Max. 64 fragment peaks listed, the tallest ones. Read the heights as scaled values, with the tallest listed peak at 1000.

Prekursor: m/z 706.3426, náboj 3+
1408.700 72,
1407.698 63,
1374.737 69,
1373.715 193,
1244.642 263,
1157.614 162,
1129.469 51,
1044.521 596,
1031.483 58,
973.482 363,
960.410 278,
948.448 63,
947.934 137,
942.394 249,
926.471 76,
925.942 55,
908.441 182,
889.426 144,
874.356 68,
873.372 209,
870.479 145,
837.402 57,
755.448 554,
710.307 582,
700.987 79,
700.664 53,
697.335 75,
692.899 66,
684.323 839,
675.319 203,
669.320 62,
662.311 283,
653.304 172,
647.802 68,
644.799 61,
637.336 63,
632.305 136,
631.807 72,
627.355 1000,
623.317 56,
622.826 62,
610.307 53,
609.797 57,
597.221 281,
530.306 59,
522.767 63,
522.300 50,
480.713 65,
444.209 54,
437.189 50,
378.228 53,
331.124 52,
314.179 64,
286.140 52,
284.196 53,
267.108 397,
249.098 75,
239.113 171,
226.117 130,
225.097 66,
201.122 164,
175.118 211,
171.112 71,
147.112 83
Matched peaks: 175.118 [y1], 201.122 [int SI], 226.117 [int PQ], 239.113 [a2], 249.098 [b2-H2O], 267.108 [b2], 314.179 [y5++], 331.124 [int SEN], 378.228 [y6++], 437.189 [b7++], 444.209 [int SENL], 480.713 [b8++], 522.767 [y9++], 530.306 [y4], 597.221 [b5], 622.826 [y11++], 627.355 [y5], 700.664 [prec-NH3+++], 710.307 [b6], 755.448 [y6], 870.479 [y7], 873.372 [b7], 925.942 [y16++], 942.394 [b8-H2O], 960.410 [b8], 973.482 [y8], 1044.521 [y9], 1157.614 [y10], 1244.642 [y11], 1407.698 [y12], 1408.700 [y12 M+1]
Shortlist:
1) HESENLYSIACDKPQQVR: 99%
Calculated monoisotopic mass: 2116.0008 Da
Matched intensity: 63%
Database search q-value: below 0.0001
Protein's organism: Homo sapiens
Stretches of unproven order: H1-E2, S3-N5, Q15-V17

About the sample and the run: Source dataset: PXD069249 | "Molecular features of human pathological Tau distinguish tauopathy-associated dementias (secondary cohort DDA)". The material is from Homo sapiens. Proteins were subjected to digestion with trypsin. Tandem mass spectra were obtained on Q Exactive HF by means of HCD fragmentation.